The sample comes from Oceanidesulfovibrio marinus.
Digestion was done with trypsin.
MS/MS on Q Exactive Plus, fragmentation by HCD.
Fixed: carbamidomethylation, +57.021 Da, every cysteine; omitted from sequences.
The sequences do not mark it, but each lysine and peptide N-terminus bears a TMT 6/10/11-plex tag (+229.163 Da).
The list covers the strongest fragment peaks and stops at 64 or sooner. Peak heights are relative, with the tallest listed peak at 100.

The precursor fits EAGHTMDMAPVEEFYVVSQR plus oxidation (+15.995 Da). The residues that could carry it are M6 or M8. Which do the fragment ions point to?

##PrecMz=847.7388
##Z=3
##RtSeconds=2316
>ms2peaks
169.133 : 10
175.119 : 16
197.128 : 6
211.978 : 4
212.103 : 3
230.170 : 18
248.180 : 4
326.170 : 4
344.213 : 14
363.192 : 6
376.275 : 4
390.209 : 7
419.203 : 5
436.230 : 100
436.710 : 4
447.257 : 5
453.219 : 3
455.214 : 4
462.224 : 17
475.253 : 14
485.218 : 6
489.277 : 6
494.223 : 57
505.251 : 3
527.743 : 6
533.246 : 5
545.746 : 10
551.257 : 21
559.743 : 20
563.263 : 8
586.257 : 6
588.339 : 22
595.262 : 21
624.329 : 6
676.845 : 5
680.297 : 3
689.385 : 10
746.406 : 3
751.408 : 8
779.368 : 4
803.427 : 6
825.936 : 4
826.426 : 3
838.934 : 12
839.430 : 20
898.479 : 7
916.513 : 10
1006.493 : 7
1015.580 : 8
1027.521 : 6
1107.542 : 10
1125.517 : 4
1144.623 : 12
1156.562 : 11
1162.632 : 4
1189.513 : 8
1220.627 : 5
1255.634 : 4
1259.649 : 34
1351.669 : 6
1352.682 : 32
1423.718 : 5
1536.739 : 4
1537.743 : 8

The modification resides on M6; written in full, EAGHTM[Oxidation]DMAPVEEFYVVSQR. The fragment evidence, b6^2+ at 436.710 and b7^2+ at 494.223, agrees with M6 but not with M8.

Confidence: 0.99
Annotated peaks:
175.119  y1
390.209  y3
489.277  y4
751.408  y6
898.479  y7
1027.521  y8
1156.562  y9
1255.634  y10
1352.682  y11
676.845  y11^2+
1423.718  y12
624.329  b4
363.192  b5^2+
436.710  b6^2+
494.223  b7^2+
559.743  b8^2+
1189.513  b9
595.262  b9^2+
1536.739  y13-H2O
1537.743  y13-NH3
485.218  b7-H2O^2+
1125.517  b9-CH4SO
586.257  b9-H2O^2+
326.170  internal-PVE
455.214  internal-PVEE
230.170  cleaved tag